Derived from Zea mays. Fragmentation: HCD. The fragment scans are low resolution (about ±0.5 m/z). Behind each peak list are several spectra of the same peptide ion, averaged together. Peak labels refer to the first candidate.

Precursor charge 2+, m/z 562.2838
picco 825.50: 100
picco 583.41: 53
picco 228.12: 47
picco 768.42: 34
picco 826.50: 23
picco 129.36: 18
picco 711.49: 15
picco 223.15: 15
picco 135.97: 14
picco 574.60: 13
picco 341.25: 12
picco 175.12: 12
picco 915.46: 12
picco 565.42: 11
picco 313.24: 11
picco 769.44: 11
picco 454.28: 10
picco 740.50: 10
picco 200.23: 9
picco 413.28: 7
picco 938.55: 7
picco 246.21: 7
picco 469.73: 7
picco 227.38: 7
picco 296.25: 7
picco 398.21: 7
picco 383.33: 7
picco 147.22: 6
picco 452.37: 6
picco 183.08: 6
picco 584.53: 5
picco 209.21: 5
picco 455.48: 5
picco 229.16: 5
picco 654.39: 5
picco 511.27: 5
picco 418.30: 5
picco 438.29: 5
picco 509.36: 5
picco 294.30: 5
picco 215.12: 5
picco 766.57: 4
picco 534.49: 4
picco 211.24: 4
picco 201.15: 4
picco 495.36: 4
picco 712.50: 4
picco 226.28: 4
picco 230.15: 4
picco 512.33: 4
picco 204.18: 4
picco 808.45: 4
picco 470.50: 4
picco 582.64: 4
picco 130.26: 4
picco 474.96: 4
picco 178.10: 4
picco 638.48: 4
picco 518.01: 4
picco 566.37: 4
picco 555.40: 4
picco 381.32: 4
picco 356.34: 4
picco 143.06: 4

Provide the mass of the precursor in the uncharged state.
The neutral mass is 1122.553 Da, from (m/z − 1.00728) × 2.

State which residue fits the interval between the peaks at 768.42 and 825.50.
The gap equals 57.08 and corresponds to glycine (G), which has a residue mass of 57.02.

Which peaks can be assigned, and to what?
y9 at 825.50, y5 at 583.41, y2-H2O at 228.12, y8 at 768.42, y9 isotope at 826.50, y7 at 711.49, y1 at 175.12, y5-H2O at 565.42, y8 isotope at 769.44, y4 at 454.28, b5 at 413.28, y10 at 938.55, y2 at 246.21, y3 at 383.33, b6-H2O at 452.37, y5 isotope at 584.53, y6 at 654.39, y7 isotope at 712.50, y9-NH3 at 808.45

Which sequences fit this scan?
ANLGGGAEAHAR - 99%

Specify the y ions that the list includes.
y1, y2, y3, y4, y5, y6, y7, y8, y9 and y10.